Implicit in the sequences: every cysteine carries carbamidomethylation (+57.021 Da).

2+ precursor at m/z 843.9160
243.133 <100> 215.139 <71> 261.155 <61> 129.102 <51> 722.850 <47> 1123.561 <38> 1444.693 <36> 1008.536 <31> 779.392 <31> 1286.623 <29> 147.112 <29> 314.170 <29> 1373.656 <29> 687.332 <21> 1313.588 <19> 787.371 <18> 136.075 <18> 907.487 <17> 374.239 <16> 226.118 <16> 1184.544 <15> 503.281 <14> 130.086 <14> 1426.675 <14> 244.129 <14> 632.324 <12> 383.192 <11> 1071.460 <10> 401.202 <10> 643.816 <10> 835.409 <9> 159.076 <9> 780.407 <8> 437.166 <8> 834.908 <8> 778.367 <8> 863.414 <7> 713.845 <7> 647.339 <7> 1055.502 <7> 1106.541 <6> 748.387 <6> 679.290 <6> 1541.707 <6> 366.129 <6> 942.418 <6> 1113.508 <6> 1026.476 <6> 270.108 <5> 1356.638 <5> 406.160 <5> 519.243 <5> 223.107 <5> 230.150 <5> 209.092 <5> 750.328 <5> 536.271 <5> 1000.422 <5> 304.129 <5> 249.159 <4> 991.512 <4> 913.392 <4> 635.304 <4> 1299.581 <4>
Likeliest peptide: LEASYDTKFEEINK
Match confidence: 0.99
Modified residues: none
Precursor mass error: +1.5 ppm
Intensity explained: 88%
Cleavages seen: 13 of 13
Specificity: one end was not made by the enzyme
Peak annotations:
147.112: y1 +K
261.155: y2 +N
374.239: y3 +I
503.281: y4 +E
632.324: y5 +E
779.392: y6 +F
907.487: y7 +K
1008.536: y8 +T
1123.561: y9 +D
1286.623: y10 +Y
643.816: y10++
1373.656: y11 +S
687.332: y11++
1444.693: y12 +A
722.850: y12++
787.371: y13++ +E
243.133: b2 +LE
314.170: b3 +A
401.202: b4 +S
679.290: b6 +YD
1055.502: b9 +TKF
1184.544: b10 +E
1313.588: b11 +E
1426.675: b12 +I
713.845: b12++
129.102: y1-H2O
130.086: y1-NH3
244.129: y2-NH3
991.512: y8-NH3
1106.541: y9-NH3
635.304: y10-NH3++
1356.638: y11-NH3
778.367: y13-H2O++
383.192: b4-H2O
215.139: a2
834.908: p-H2O++
159.076: int AS
230.150: int TK
366.129: int SYD
406.160: int FEE
437.166: int ASYD
519.243: int FEEI
136.075: immonium Y
835.409: p-H2O++ iso1

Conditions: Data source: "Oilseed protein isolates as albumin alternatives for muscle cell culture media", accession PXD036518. Peptides were produced with trypsin as the protease. Instrument = Orbitrap Exploris 480; fragmentation = HCD.